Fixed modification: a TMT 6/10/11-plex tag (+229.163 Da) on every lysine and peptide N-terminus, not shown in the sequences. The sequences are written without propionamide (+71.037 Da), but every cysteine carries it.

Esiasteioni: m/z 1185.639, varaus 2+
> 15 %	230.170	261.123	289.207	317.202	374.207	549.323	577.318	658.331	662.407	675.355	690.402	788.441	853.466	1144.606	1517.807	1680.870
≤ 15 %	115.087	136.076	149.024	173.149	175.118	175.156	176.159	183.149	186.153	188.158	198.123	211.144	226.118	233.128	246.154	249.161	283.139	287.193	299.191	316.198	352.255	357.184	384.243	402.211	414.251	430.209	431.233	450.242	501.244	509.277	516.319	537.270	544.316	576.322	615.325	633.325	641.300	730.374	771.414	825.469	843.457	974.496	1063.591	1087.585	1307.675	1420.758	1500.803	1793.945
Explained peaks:
175.118 → y1
246.154 → y2
450.242 → y4
675.355 → y6
788.441 → y7
974.496 → y9
1087.585 → y10
1144.606 → y11
1307.675 → y12
1420.758 → y13
1517.807 → y14
1680.870 → y15
1793.945 → y16
317.202 → b1
414.251 → b2
577.318 → b3
690.402 → b4
853.466 → b5
1063.591 → b7
658.331 → y6-NH3
771.414 → y7-NH3
1500.803 → y14-NH3
289.207 → a1
549.323 → a3
662.407 → a4
825.469 → a5
183.149 → internal PL-CO
198.123 → internal PQ-CO
211.144 → internal PL
226.118 → internal PQ
233.128 → internal PY-CO
261.123 → internal PY
283.139 → internal PQG
374.207 → internal PYL
430.209 → internal PQGF
501.244 → internal PQGFA
537.270 → internal PYLY
136.076 → imm(Y)
230.170 → intact tag
Best match: SPYLYPLYGLGELPQGFAR
Match confidence: very high
Could also be: none
Molecular formula: C111[13C]4H169N24[15N]O29
Calculated monoisotopic mass: 2369.2623 Da
Precursor neutral mass: 2369.263 Da
Residues the ladder does not order: G11-E12, P14-Q15, G16-F17

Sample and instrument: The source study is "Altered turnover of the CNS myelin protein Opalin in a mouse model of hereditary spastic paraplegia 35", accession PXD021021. Sample from Mus musculus. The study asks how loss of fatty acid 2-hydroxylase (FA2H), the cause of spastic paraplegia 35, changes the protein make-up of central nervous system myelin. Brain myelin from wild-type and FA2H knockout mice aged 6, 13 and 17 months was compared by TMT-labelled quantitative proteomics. Cleavage enzyme: trypsin. Spectra were acquired on LTQ Orbitrap Velos. The software merged each recognised isotope cluster into one peak at charge 1.